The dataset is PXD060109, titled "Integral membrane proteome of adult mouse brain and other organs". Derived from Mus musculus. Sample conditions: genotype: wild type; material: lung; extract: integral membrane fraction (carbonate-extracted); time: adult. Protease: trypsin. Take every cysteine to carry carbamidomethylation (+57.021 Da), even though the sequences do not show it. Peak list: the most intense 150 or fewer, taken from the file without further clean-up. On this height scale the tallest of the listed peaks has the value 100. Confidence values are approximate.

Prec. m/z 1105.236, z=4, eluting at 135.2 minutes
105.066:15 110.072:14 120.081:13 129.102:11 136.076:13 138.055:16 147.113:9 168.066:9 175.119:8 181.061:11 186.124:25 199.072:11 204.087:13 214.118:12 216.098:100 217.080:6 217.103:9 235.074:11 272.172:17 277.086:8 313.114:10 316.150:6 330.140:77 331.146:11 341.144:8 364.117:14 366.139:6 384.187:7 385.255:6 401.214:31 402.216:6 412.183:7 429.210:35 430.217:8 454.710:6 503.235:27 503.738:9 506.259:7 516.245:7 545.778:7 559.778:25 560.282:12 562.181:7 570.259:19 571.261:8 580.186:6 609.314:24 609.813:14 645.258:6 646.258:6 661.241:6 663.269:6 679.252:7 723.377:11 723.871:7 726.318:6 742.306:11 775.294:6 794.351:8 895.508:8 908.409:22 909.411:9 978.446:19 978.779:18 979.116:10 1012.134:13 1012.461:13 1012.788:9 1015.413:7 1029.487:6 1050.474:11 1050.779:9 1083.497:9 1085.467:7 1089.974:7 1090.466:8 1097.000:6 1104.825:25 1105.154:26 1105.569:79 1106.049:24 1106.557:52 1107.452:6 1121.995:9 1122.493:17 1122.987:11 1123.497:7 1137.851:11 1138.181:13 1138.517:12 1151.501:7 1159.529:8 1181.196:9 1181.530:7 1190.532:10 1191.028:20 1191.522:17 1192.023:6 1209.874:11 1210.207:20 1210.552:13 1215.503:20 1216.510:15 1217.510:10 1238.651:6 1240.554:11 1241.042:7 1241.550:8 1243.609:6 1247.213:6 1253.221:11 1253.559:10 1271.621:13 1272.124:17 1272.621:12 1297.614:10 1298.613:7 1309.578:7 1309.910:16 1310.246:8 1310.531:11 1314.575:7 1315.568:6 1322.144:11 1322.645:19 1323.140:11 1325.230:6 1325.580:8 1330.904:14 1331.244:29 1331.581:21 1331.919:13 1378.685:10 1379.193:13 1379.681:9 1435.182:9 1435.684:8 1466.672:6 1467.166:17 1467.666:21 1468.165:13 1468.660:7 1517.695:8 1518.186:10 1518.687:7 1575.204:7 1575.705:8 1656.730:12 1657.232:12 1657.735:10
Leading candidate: SQNVSM[Oxidation]ESEVYDTPENIVHGSGSQLFDHVAECLGDFM[Oxidation]EK
Estimated confidence: 90%
Modifications: oxidation on M6 and oxidation on M37 | Molecular formula: C186H281N49O70S3 | Intensity explained: 35% | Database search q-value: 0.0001 | Protein: Hexokinase-1 (Hk1, P17710) | Position in protein: 158-196 | Order not shown by the fragments: S1-Q2, E7-V10, Y11-T13, P14-V18, G20-D27, A30-E31, C32-L33, G34-D35, F36-E38
Ions assigned:
- immonium H, 110.072
- immonium F, 120.081
- y1-H2O, 129.102
- immonium Y, 136.076
- y1, 147.113
- b2-NH3, 199.072
- b2, 216.098
- b2 iso1, 217.103
- b3-NH3, 313.114
- int(SEV), 316.150
- b3, 330.140
- int(CLG), 331.146
- int(PEN), 341.144
- int(SM[Oxidation]E), 364.117
- a4, 401.214
- a4 iso1, 402.216
- b4-NH3, 412.183
- b4, 429.210
- b4 iso1, 430.217
- y4-CH4SO, 506.259
- b5, 516.245
- y4, 570.259
- y4 iso1, 571.261
- b6-H2O, 645.258
- b6, 663.269
- y12^2, 726.318
- y6, 742.306
- b7-NH3, 775.294
- y8, 1015.413
- b10, 1107.452
- y20^2, 1121.995
- y20^2 iso1, 1122.493
- y20^2 iso2, 1122.987
- y20^2 iso3, 1123.497
- b21-H2O^2, 1151.501
- y21^2, 1190.532
- y21^2 iso1, 1191.028
- y21^2 iso2, 1191.522
- y21^2 iso3, 1192.023
- y10, 1215.503
- y10 iso1, 1216.510
- y10 iso2, 1217.510
- y11, 1314.575
- y11 iso1, 1315.568
- y26^2, 1466.672
- y26^2 iso1, 1467.166
- y26^2 iso2, 1467.666
- y26^2 iso3, 1468.165